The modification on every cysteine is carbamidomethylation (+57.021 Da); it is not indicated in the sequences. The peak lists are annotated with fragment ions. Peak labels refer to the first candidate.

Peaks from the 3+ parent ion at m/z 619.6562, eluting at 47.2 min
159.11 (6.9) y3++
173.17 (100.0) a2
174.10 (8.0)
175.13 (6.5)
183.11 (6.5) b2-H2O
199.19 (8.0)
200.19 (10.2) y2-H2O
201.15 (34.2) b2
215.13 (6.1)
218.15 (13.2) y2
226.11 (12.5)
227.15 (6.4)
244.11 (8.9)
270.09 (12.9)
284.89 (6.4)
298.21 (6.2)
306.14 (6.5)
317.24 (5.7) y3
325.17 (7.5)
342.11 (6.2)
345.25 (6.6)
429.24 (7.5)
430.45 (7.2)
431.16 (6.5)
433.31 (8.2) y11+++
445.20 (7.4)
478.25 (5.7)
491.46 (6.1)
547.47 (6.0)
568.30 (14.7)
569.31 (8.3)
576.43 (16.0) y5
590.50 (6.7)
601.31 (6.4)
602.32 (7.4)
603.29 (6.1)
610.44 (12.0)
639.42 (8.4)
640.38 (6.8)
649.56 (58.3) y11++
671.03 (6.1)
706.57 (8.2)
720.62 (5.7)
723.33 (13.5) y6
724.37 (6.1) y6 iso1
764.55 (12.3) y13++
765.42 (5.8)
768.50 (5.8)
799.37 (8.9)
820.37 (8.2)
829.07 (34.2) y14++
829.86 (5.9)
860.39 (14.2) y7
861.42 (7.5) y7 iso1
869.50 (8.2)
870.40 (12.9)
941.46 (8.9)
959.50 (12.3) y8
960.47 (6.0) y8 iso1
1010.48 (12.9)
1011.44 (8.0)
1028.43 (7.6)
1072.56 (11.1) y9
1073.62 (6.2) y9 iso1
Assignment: SLEDDPKLVHFMQVAK
How sure: 99%
Not ruled out: none close
Formula: C83H133N21O25S; Precursor error: -1.9 ppm; Bond coverage: 10 of 15; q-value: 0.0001; Residues the ladder does not order: S1-L2, P6-K7, M12-Q13, A15-K16

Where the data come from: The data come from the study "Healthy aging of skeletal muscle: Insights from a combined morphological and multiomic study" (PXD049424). Origin (species): Homo sapiens. Sample details: material: skeletal muscle biopsy; clinical group: healthy (no neuromuscular disorder); extract: whole tissue protein lysate, tryptic digest. Protease for the digest: trypsin. Instrument used: Orbitrap Fusion Lumos. Fragmentation used: HCD. Fragment tolerance: 0.5 m/z.